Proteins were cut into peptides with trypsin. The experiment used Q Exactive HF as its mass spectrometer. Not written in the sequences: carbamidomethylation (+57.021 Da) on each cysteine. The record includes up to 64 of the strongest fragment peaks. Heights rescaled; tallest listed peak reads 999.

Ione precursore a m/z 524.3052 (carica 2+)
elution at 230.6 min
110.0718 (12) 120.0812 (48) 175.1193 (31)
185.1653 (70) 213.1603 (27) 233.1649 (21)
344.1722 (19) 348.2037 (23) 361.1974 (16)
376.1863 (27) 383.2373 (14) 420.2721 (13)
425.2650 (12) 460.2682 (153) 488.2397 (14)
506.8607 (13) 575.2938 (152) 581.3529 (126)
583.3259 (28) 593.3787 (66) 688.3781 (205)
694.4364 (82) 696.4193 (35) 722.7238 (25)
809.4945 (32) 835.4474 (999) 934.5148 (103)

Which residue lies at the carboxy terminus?
R = arginine.

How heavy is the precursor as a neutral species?
From (m/z − 1.00728) × 2 we get 1046.596 Da.

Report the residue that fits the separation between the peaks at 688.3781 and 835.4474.
The spacing of 147.0693 matches phenylalanine (F), whose residue mass is 147.0684.

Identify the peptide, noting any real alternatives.
#1 LVFLDVWR	secure

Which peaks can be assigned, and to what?
175.1193 [y1], 361.1974 [y2], 460.2682 [y3], 575.2938 [y4], 688.3781 [y5], 835.4474 [y6], 934.5148 [y7], 213.1603 [b2], 344.1722 [y2-NH3], 185.1653 [a2], 376.1863 [int. FLD], 120.0812 [imm(F)]

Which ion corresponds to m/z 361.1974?
m/z 361.1974 = y2; the last 2 residues (WR), charge 1+.